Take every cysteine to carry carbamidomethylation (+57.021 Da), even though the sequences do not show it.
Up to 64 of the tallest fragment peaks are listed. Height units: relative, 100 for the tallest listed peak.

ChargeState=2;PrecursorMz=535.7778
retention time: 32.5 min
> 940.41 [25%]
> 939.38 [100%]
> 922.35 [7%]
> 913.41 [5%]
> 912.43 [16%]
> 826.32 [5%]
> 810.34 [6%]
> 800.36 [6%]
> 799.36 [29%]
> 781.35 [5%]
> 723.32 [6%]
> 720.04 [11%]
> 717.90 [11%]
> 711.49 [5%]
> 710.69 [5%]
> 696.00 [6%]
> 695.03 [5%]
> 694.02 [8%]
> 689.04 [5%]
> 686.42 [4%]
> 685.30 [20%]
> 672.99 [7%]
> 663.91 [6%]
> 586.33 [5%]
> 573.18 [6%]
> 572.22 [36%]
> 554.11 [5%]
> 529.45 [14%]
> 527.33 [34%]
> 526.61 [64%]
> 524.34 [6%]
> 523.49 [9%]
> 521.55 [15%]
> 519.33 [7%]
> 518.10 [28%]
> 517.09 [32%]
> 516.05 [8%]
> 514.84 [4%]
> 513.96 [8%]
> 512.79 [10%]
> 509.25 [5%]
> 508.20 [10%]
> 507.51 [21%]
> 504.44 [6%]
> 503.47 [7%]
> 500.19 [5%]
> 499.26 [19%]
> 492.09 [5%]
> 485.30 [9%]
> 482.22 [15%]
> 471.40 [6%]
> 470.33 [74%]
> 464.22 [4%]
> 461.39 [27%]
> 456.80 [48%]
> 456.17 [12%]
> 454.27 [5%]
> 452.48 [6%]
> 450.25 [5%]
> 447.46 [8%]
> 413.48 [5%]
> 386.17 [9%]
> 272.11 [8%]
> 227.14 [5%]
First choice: SALNLSHSEL
Confidence: 0.99
Alternatives: none
Formula: C45H75N13O17 | Error: +0.6 ppm | Matched intensity: 58% | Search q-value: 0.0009 | Neutral mass: 1069.541 Da | Termini: one end was not made by the enzyme | Stretches of unproven order: S1-A2
Ion assignments: y4 (485.30); y5 (572.22); y6 (685.30); y7 (799.36); y8 (912.43); y8^2 (456.80); b3 (272.11); b4 (386.17); b5 (499.26); b6 (586.33); b7 (723.32); b8 (810.34); b9 (939.38); b9^2 (470.33); y7-H2O (781.35); b5-NH3 (482.22); b9-NH3 (922.35); prec-H2O^2 (526.61); b5 M+1 (500.19); y5 M+1 (573.18); y6 M+1 (686.42); y7 M+1 (800.36); y8 M+1 (913.41); b9 M+1 (940.41)

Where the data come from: The sample: run type: standard; material: synthetic tryptic peptide pool. Fragmentation: CID; instrument: Orbitrap Fusion ETD. Fragment tolerance: 0.5 m/z. The peptides are synthetic standards.